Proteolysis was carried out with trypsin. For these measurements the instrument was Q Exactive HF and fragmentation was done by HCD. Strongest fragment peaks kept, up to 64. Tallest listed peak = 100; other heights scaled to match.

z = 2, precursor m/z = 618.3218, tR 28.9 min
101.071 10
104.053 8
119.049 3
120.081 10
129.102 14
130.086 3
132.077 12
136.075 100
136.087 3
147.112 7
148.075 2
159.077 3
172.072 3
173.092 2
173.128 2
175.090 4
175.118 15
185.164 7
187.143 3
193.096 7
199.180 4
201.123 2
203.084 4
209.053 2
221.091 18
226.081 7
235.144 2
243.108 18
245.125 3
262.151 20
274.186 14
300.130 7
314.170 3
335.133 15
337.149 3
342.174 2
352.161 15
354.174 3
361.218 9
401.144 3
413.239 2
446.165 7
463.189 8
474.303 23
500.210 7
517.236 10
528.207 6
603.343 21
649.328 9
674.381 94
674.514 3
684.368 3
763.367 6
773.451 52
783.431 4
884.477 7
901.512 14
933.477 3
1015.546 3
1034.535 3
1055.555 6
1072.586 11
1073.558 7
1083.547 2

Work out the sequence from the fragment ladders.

For the precursor at m/z 618.3218 in charge state 2+, the neutral mass is 1234.629 Da.

y ladder from the C-terminus, baseline water + proton = 19.018:
y1 175.118: +156.100 = R
y2 262.151: +87.033 = S
y3 361.218: +99.067 = V
y4 474.303: +113.085 = L/I
y5 603.343: +129.040 = E
y6 674.381: +71.038 = A
y7 773.451: +99.070 = V
y8 901.512: +128.061 = Q
y9 1015.546: +114.034 = N
Last y ion to whole peptide (MH+): 220.09 = maybe G + Y; order not shown

b-ion ladder, read starting at the N-terminus, from a single proton (1.007):
b2 221.091: +220.084 = maybe G + Y; order not shown
b3 335.133: +114.042 = N
b4 463.189: +128.056 = Q

So far the sequence reads <gap 220.084>NQVAELVSR, with masses in place of the unread parts. Any L could be I.

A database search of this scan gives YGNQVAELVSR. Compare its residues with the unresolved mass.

220.084 = YG (calculated 220.085)
Calculated mass 1234.631 Da; observed 1234.629 Da.

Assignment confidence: 99%
Fragment assignments: y1+ (175.12); y2+ (262.15); y3+ (361.22); y4+ (474.30); y5+ (603.34); y6+ (674.38); y7+ (773.45); y8+ (901.51); y9+ (1015.55); b2+ (221.09); b3+ (335.13); b4+ (463.19); y2-NH3+ (245.13); y8-NH3+ (884.48); y10-NH3+ (1055.56); b2-H2O+ (203.08); b4-NH3+ (446.17); a2+ (193.10); GN internal (172.07); NQ internal (243.11); GNQ internal (300.13); AEL internal (314.17); NQV internal (342.17); VAEL internal (413.24); imm. Q (101.07); imm. Y (136.08)